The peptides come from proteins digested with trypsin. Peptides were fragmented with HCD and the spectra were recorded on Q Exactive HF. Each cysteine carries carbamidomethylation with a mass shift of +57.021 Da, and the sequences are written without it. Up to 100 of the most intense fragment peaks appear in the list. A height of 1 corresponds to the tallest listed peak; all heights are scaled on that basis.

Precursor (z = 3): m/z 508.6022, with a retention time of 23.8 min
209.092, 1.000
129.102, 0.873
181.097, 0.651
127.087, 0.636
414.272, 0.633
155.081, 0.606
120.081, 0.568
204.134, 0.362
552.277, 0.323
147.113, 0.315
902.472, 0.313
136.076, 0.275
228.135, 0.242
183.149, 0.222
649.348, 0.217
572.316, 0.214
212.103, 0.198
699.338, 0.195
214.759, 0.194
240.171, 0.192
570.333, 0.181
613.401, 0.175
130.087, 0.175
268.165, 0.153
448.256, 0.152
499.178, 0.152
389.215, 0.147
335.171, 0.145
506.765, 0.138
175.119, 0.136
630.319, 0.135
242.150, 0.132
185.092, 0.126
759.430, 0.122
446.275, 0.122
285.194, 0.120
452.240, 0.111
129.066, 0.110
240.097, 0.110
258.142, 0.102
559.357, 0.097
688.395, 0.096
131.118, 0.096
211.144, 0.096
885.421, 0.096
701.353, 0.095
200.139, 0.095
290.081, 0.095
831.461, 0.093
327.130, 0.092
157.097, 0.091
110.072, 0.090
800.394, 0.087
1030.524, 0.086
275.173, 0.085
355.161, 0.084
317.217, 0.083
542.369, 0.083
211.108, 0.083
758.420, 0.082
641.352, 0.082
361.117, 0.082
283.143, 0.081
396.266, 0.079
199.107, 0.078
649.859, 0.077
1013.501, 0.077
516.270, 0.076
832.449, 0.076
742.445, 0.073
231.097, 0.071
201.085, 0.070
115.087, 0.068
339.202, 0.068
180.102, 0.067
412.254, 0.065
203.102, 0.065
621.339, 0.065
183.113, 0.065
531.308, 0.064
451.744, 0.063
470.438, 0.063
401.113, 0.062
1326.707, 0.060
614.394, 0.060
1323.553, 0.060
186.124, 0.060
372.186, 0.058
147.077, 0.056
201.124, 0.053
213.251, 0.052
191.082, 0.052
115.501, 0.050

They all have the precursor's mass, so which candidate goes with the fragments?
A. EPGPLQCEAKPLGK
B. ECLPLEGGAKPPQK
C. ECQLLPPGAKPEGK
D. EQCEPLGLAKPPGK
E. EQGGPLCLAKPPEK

Select A (EPGPLQCEAKPLGK). Matches (b and y ions) = 12 for A, 3 for B, 3 for C, 2 for D and 1 for E.

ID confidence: 99%
Ion assignments: 209.092 = b2-H2O, 129.102 = y1-H2O, 414.272 = y4, 204.134 = y2, 147.113 = y1, 902.472 = y8, 649.348 = y12²⁺, 572.316 = y10²⁺, 613.401 = y6, 130.087 = y1-NH3, 268.165 = int(GPL), 506.765 = y9-H2O²⁺, 1030.524 = y9, 317.217 = y3, 542.369 = y5, 361.117 = int(CEA), 199.107 = a2, 1013.501 = y9-NH3, 742.445 = y7, 339.202 = int(PLQ), 451.744 = y8²⁺, 186.124 = y2-H2O